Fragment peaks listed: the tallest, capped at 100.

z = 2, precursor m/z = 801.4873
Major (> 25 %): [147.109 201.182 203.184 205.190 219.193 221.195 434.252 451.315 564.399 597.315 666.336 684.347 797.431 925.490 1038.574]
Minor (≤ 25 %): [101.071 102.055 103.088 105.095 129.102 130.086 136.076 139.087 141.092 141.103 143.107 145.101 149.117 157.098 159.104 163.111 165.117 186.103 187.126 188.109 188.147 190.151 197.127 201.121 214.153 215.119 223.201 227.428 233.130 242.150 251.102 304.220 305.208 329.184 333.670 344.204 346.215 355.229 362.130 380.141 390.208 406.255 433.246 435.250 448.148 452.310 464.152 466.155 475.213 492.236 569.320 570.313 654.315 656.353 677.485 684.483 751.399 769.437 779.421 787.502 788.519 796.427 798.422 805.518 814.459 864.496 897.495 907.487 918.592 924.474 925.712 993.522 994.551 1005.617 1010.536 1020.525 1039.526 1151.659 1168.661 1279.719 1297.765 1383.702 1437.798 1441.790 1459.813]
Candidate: [+304.2054]-EYSLQILK[+304.2054]
Assignment confidence: 99%
Modifications: an iTRAQ 8-plex tag on the N-terminus and an iTRAQ 8-plex tag on K8
Mass error: -3.1 ppm
Intensity explained: 50%
Measured neutral mass: 1600.960 Da
Residues whose order the peaks leave open: none
Ion assignments:
101.071 → imm(Q)
102.055 → imm(E)
136.076 → imm(Y)
201.121 → int SL
214.153 → int LQ-CO
242.150 → int LQ
251.102 → int YS
355.229 → int LQI
406.255 → a1
434.252 → b1
451.315 → y1
564.399 → y2
569.320 → a2
597.315 → b2
656.353 → a3
666.336 → b3-H2O
677.485 → y3
684.347 → b3
769.437 → a4
779.421 → b4-H2O
788.519 → y4-NH3
797.431 → b4
897.495 → a5
907.487 → b5-H2O
925.490 → b5
1038.574 → b6
1151.659 → b7

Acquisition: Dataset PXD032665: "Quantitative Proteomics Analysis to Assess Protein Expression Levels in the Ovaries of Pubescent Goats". Source species: Capra hircus. Conditions of this sample: strain: Anhui white goat; material: ovary; itraq mix: prepubertal and pubertal ovaries. Protein digestion was performed with trypsin. The measurements were made on Q Exactive HF.